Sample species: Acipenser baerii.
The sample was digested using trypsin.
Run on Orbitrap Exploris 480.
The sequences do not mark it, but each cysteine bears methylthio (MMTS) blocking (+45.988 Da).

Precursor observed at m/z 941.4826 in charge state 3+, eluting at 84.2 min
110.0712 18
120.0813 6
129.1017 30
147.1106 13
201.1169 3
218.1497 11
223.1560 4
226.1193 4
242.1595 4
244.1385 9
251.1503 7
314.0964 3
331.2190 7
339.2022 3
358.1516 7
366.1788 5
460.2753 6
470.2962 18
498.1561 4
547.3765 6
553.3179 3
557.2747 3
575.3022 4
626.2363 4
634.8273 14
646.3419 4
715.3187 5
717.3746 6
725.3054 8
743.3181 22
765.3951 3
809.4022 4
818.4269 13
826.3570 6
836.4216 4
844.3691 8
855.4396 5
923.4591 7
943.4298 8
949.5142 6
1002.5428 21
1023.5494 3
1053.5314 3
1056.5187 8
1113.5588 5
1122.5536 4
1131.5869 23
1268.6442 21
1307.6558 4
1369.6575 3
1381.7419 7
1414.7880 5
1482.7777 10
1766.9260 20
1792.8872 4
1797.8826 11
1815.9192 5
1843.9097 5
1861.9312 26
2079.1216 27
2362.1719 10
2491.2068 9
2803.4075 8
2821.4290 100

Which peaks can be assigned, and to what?
147.1106 y(1); 218.1497 y(2); 460.2753 y(4); 575.3022 y(5); 646.3419 y(6); 717.3746 y(7); 818.4269 y(8); 1002.5428 y(10); 1131.5869 y(11); 1268.6442 y(12); 634.8273 y(12) 2+; 1381.7419 y(13); 1482.7777 y(14); 1766.9260 y(18); 314.0964 b(3); 743.3181 b(7); 844.3691 b(8); 943.4298 b(9); 1056.5187 b(10); 557.2747 b(11) 2+; 1053.5314 b(21) 2+; 129.1017 y(1)-H2O; 626.2363 b(6)-H2O; 725.3054 b(7)-H2O; 826.3570 b(8)-H2O; 223.1560 internal LH-CO; 251.1503 internal LH; 110.0712 H immonium

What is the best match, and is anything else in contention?
[Gln->pyro-Glu]-QSDSDKVTVIGAGVTLHEALTAADELAK [near certain]

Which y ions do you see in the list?
y1, y2, y4, y5, y6, y7, y8, y10, y11, y12, y13, y14 and y18.